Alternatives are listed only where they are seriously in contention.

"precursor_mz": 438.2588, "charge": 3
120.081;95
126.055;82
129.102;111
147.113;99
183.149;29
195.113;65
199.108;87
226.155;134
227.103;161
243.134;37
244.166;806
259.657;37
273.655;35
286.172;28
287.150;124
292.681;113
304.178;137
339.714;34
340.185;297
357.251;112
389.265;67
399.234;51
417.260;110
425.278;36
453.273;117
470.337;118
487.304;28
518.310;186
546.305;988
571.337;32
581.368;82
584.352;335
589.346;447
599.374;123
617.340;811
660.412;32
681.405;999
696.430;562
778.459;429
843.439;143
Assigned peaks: 120.081 F immonium, 129.102 y1-H2O, 147.113 y1, 199.108 internal PE-CO, 226.155 y2-H2O, 227.103 internal PE, 243.134 internal LE, 244.166 y2, 273.655 b4++, 287.150 b2-NH3, 304.178 b2, 339.714 y6-H2O++, 340.185 internal PEL, 357.251 y3, 389.265 a3, 399.234 internal RLE, 417.260 b3, 453.273 internal PELL, 470.337 y4, 518.310 a4, 546.305 b4, 581.368 y5-H2O, 589.346 a5, 599.374 y5, 617.340 b5, 696.430 y6, 843.439 b7
Peptide: FRLEAPELLPK 0.99
Mods: none; Precursor error: -0.4 ppm; Matched intensity: 73%; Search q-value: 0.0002; Taxon: Trichoplusia ni; Order not shown by the fragments: F1-R2

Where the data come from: Organisms in this study: Spodoptera frugiperda and Trichoplusia ni. Conditions of this sample: strain: High Five; material: cells; extract: tryptic peptides, high pH reversed-phase prefractionated; method: MaxQuant Andromeda peak list, HCD FTMS. The protease used was trypsin. Where isotope peaks gave a fragment's charge, it was converted to its singly charged m/z.